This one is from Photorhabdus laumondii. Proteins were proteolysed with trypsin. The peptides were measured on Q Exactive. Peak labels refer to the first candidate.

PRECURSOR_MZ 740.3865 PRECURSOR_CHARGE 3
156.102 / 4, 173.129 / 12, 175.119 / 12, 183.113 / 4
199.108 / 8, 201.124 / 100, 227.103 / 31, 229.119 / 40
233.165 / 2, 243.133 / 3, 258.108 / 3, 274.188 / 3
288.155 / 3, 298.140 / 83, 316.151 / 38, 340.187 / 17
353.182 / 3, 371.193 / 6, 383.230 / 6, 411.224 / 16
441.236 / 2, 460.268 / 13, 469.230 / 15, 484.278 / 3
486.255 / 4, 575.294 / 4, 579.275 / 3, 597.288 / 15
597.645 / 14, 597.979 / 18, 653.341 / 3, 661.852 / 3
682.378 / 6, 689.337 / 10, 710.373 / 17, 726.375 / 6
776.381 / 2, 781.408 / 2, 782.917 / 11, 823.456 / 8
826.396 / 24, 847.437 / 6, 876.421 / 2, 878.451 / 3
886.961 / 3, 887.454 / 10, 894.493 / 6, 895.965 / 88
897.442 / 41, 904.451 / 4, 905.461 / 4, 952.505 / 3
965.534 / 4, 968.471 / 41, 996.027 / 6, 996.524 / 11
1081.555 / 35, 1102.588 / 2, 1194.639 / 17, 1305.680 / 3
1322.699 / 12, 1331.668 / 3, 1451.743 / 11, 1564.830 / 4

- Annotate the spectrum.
  175.119 (y1) | 274.188 (y2) | 460.268 (y3) | 575.294 (y4) | 689.337 (y5) | 826.396 (y6) | 968.471 (y8) | 1081.555 (y9) | 1194.639 (y10) | 661.852 (y11++) | 1451.743 (y12) | 726.375 (y12++) | 1564.830 (y13) | 782.917 (y13++) | 847.437 (y14++) | 895.965 (y15++) | 952.505 (y16++) | 996.027 (y17++) | 229.119 (b2) | 316.151 (b3) | 653.341 (y11-NH3++) | 886.961 (y15-H2O++) | 887.454 (y15-NH3++) | 298.140 (b3-H2O) | 411.224 (b4-H2O) | 201.124 (a2) | 199.108 (internal PE-CO) | 227.103 (internal PE) | 243.133 (internal EI) | 258.108 (internal EQ) | 340.187 (internal IPE) | 353.182 (internal IEQ-H2O) | 371.193 (internal IEQ) | 469.230 (internal PEIE) | 484.278 (internal IEQL) | 597.288 (internal PEIEQ) | 710.373 (internal PEIEQL) | 996.524 (y17++ isotope)

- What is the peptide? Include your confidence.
  DISIPEIEQLLAAHNDWVR
Conf.: secure

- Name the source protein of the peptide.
  Aspartate-semialdehyde dehydrogenase (asd, A0A6L9JM87), residues 286 to 304.

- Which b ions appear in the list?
  b2 and b3.

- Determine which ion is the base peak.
  The signal at m/z 201.124 is annotated a2: the first 2 residues (DI), charge 1+, minus CO.